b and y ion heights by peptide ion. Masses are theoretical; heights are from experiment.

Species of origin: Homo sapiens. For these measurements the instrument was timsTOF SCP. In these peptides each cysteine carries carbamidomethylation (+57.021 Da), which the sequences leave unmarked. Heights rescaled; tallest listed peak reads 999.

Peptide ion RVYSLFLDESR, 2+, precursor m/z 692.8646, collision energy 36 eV
	(1129.552 571) y9
	(994.536 789) b8
	(879.509 554) b7
	(766.373 420) y6
	(391.194 714) y3
	(262.151 999) y2

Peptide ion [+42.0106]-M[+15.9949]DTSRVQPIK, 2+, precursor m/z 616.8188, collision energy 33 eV
	(1086.525 168) b9
	(1043.584 110) y9
	(928.557 177) y8
	(876.388 999) b7
	(827.510 252) y7
	(748.329 310) b6
	(740.478 256) y6
	(649.261 208) b5
	(584.377 88) y5
	(485.308 323) y4
	(406.128 385) b3
	(357.250 720) y3
	(305.080 442) b2

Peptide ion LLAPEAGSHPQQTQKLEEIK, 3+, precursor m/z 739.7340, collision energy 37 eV
	(996.013 999) y18++
	(988.567 216) y8
	(960.495 900) y17++
	(911.968 361) y16++
	(850.460 610) b16++
	(847.447 394) y15++
	(811.928 460) y14++
	(793.918 554) b15++
	(783.418 366) y13++
	(739.902 366) y12++
	(739.398 619) b8
	(671.372 324) y11++
	(631.366 554) y5
	(524.308 413) b5
	(518.282 155) y4
	(494.787 516) y8++
	(389.239 403) y3
	(298.213 441) b3
	(260.197 652) y2
	(227.175 399) b2

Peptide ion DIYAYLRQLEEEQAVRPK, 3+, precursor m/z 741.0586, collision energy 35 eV
	(1523.738 718) b12
	(1023.526 539) b8
	(997.029 453) y16++
	(989.505 601) b16++
	(956.516 726) y8
	(915.497 999) y15++
	(895.467 515) b7
	(879.979 562) y14++
	(827.473 320) y7
	(798.447 812) y13++
	(741.905 578) y12++
	(698.431 562) y6
	(626.282 375) b5
	(570.372 539) y5
	(499.335 421) y4
	(463.219 468) b4
	(414.240 702) y7++
	(400.267 656) y3
	(392.182 578) b3
	(244.166 250) y2

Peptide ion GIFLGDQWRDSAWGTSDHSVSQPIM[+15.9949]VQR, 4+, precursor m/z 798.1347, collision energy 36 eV
	(1346.649 333) b12
	(1001.476 593) y18++
	(922.441 638) y16++
	(887.477 316) y7
	(829.402 519) y15++
	(800.891 999) y14++
	(759.418 508) y6
	(750.367 819) y13++
	(662.365 203) y5
	(603.314 356) b6
	(580.808 660) y10++
	(549.281 119) y4
	(431.265 474) b4
	(402.246 175) y3
	(380.213 830) y6++
	(318.181 559) b3

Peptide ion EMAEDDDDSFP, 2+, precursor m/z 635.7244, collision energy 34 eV
	(921.278 662) b8
	(806.251 871) b7
	(461.170 987) b4
	(332.127 999) b3
	(263.139 941) y2

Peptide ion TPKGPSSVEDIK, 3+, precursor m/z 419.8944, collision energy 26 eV
	(998.479 641) b10
	(931.473 845) y9
	(874.452 349) y8
	(777.399 804) y7
	(690.367 390) y6
	(655.341 560) b7
	(603.335 934) y5
	(578.814 715) y11++
	(568.309 89) b6
	(504.266 828) y4
	(384.224 593) b4
	(375.224 999) y3
	(260.197 658) y2

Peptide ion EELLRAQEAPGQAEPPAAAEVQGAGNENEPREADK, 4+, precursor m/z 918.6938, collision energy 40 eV
	(1316.615 70) y26++
	(1075.509 558) y21++
	(1040.537 271) b9
	(969.500 480) b8
	(761.878 511) b14++
	(757.845 720) y14++
	(715.373 310) y6
	(697.357 999) b13++
	(661.839 279) b12++
	(597.809 805) b11++
	(485.261 496) b4
	(485.254 426) b8++
	(479.733 775) y8++
	(372.177 697) b3
	(259.092 85) b2

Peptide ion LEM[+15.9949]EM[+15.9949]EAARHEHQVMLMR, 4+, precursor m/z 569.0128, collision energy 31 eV
	(942.437 765) y15++
	(914.470 386) y7
	(877.916 434) y14++
	(866.327 586) b7
	(804.398 696) y13++
	(777.411 606) y6
	(739.877 538) y12++
	(649.352 365) y5
	(550.284 531) y4
	(457.739 999) y7++
	(243.134 427) b2

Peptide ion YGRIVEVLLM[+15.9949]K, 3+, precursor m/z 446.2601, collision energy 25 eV
	(817.457 290) b7
	(748.427 478) y6
	(718.388 789) b6
	(619.385 637) y5
	(589.346 709) b5
	(587.355 999) y10++
	(520.316 680) y4
	(490.277 514) b4
	(407.232 659) y3
	(377.193 919) b3
	(374.717 65) y6++
	(310.196 760) y5++
	(294.148 746) y2

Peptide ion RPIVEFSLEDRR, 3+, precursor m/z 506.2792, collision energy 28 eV
	(1186.610 393) b10
	(688.374 427) y5
	(680.865 560) y11++
	(595.356 410) b5
	(461.741 999) y7++
	(446.247 514) y3
	(331.220 970) y2
	(298.182 468) b5++
	(288.148 895) y4++

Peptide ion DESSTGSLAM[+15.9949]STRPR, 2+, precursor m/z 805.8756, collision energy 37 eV
	(947.509 721) y8
	(848.363 999) b9
	(777.326 953) b8
	(664.242 490) b7
	(520.189 879) b5
	(272.172 721) y2

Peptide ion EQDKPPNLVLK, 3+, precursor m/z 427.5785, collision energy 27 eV
	(922.463 679) b8
	(809.379 544) b7
	(780.498 639) y7
	(683.445 421) y6
	(598.283 720) b5
	(586.392 408) y5
	(501.230 856) b4
	(472.349 530) y4
	(390.753 999) y7++
	(373.135 619) b3
	(359.265 584) y3
	(342.226 795) y6++
	(260.197 788) y2
	(258.108 503) b2